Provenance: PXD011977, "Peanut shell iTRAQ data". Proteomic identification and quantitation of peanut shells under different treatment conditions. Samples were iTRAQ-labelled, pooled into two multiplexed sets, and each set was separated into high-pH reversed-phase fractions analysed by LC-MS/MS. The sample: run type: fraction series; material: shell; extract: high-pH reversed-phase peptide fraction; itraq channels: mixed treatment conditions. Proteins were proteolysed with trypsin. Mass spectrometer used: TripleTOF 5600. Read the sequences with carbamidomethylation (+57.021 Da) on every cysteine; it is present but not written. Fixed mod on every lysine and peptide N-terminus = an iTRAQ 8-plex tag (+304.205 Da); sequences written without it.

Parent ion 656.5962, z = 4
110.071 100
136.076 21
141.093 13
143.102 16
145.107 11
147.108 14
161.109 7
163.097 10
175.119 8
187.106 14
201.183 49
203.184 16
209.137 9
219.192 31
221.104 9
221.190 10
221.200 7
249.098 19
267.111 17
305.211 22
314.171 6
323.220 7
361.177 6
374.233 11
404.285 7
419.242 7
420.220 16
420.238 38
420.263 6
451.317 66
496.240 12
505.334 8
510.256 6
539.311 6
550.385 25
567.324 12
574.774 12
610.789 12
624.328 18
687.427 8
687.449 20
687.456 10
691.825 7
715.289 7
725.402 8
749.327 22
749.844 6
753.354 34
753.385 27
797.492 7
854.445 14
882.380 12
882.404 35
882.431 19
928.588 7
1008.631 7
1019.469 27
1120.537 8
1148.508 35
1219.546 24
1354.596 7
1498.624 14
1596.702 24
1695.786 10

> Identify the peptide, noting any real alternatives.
{"DFGEEHEAYN[Deamidated]VVLQHVK": 0.95}

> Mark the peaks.
immonium H at 110.07 | immonium Y at 136.08 | intact tag at 305.21 | int(N[Deamidated]VV) at 314.17 | b1 at 420.24 | y1 at 451.32 | a2 at 539.31 | y2 at 550.39 | b3 at 624.33 | y3 at 687.45 | b9²⁺ at 691.83 | b10²⁺ at 749.33 | b4 at 753.39 | y4-H2O at 797.49 | b5 at 882.40 | y5 at 928.59 | b6 at 1019.47 | b7 at 1148.51 | b8 at 1219.55 | b11 at 1596.70 | b12 at 1695.79

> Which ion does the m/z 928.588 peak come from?
The peak at m/z 928.588 is y5: the last 5 residues (LQHVK), charge 1+.

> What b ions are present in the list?
b1, b3, b4, b5, b6, b7, b8, b9, b10, b11 and b12.